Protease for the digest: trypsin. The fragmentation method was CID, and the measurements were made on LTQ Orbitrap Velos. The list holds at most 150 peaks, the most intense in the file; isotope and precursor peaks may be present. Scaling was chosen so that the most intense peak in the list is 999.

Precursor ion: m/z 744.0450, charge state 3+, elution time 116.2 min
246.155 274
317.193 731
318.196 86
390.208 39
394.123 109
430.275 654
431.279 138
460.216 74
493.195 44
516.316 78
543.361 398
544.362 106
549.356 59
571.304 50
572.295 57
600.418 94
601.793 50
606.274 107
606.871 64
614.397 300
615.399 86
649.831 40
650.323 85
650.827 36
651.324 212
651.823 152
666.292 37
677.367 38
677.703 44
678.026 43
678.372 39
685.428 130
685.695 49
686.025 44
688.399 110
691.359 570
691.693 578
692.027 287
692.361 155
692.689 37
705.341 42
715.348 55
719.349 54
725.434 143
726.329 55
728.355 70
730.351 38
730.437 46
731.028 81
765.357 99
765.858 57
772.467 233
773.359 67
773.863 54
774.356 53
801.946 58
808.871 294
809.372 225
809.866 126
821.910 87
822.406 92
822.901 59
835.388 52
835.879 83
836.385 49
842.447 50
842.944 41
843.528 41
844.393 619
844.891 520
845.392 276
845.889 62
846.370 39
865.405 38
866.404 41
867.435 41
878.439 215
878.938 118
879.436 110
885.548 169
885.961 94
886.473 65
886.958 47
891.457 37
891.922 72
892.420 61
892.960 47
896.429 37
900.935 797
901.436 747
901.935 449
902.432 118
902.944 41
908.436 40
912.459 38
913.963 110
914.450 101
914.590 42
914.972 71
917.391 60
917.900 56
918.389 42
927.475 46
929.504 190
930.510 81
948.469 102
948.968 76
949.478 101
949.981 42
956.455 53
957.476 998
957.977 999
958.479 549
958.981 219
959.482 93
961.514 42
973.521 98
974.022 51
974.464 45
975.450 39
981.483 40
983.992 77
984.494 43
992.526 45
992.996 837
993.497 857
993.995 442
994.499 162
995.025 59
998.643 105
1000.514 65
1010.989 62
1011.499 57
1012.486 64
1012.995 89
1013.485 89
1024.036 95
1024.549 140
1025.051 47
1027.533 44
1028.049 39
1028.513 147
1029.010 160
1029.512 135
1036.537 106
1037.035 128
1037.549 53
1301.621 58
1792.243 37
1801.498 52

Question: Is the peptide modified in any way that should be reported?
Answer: Modified: yes (deamidation on N12 and deamidation on N15).

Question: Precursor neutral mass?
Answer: Multiplying (m/z − 1.00728) by 3 gives a neutral mass of 2229.113 Da.

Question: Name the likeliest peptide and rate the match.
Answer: GTPGFSGADLAN(+0.98)LVN(+0.98)EAALLAAR
Est. probability: 0.95

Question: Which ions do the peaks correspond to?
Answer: 246.16 (y2); 317.19 (y3); 318.20 (y3 iso1); 430.28 (y4); 431.28 (y4 iso1); 460.22 (b5); 543.36 (y5); 544.36 (y5 iso1); 614.40 (y6); 615.40 (y6 iso1); 685.43 (y7); 691.36 (y21(3+)); 691.69 (y21(3+) iso1); 692.03 (y21(3+) iso2); 692.36 (y21(3+) iso3); 842.45 (y17(2+)); 842.94 (y17(2+) iso1); 885.96 (y18(2+)); 929.50 (y9); 930.51 (y9 iso1); 956.46 (b11-H2O); 974.46 (b11); 1027.53 (y21-H2O(2+)); 1036.54 (y21(2+)); 1037.04 (y21(2+) iso1); 1301.62 (b14)